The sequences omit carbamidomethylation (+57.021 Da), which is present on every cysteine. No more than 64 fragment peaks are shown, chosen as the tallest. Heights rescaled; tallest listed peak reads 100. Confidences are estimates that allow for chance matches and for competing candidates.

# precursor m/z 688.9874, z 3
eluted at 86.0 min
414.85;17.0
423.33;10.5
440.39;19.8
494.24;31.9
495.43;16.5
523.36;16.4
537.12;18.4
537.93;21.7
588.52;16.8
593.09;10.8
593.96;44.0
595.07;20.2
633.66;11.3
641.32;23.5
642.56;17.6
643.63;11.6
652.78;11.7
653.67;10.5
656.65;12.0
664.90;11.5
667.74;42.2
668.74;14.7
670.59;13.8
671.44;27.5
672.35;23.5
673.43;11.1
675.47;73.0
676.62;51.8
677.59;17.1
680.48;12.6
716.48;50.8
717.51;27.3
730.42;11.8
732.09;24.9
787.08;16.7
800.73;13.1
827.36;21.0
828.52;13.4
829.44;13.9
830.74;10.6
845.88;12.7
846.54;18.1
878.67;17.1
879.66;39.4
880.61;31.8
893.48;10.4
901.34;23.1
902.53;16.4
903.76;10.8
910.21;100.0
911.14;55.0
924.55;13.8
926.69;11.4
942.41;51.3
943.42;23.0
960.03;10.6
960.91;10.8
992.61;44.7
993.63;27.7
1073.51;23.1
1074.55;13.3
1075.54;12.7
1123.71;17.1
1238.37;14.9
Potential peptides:
1. VFQDLLYLMDWM(+15.99)AEM(+15.99)K (near certain)
PTMs: oxidation on M12 and oxidation on M15
Molecular formula: C94H141N19O27S3
Theoretical neutral mass: 2063.9406 Da
Error: -0.1 ppm
Bond coverage: 12 of 15
Source protein: Spectrin beta chain (Sptbn2, Q68FG2)
Protein's organism: Mus musculus
Observed mass: 2063.940 Da
Order not fixed by the main ion series: V1-F2, D4-L5, E14-M15
Peak identities:
y14(2+)	910.21
y10(2+)	675.47
y7	942.41
b6	716.48
b8	992.61
y9(2+)	593.96
y4	494.24
b8 M+1	993.63
b6 M+1	717.51
y11(2+)	732.09
y5	641.32
y8	1073.51
y7 M+1	943.42
y6	827.36
b9	1123.71
y6 M+1	828.52
y8 M+1	1074.55
y13(2+)	845.88
b15(2+)	960.03
y3	423.33

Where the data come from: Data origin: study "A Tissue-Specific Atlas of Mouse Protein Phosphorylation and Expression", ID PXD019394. Sample origin: Mus musculus. Experimental condition: run type: fraction series; material: brain; extract: whole proteome, in-gel tryptic digest; fraction: 2. The digestion used trypsin. The peptide ions were fragmented by CID; the mass spectrometer was LTQ Orbitrap. The fragment scans are low resolution (about ±0.5 m/z).